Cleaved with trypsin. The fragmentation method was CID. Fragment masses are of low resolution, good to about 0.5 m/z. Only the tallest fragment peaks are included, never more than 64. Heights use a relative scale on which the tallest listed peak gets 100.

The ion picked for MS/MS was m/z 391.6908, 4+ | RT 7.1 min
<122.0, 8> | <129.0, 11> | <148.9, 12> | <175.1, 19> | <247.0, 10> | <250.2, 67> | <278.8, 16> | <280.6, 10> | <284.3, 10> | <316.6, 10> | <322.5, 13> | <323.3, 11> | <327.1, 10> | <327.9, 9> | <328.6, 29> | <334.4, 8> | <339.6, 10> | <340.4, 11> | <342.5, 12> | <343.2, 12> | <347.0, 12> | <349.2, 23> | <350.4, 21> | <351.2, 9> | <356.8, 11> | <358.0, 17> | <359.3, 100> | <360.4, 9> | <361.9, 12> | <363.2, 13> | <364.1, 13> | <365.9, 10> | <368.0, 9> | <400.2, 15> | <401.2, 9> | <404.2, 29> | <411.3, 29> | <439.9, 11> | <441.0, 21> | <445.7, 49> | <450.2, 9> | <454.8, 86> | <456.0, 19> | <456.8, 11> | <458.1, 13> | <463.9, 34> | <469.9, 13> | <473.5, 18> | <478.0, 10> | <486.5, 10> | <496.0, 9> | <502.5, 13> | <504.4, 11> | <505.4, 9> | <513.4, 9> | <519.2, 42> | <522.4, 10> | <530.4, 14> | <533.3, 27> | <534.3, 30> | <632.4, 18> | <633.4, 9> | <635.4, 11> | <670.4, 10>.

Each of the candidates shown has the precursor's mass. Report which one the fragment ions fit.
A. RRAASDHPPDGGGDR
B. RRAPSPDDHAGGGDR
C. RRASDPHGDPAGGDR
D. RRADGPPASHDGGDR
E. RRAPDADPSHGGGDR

The answer is D. Matched ions (b and y): 9 for A, 10 for B, 10 for C, 17 for D and 13 for E.

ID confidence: high, 99%
Assigned peaks: 129.0 (a1) | 175.1 (y1) | 250.2 (b4(2+)) | 278.8 (b5(2+)) | 404.2 (y4) | 411.3 (b8(2+)) | 445.7 (b9-H2O(2+)) | 454.8 (b9(2+)) | 519.2 (y5) | 533.3 (y11(2+))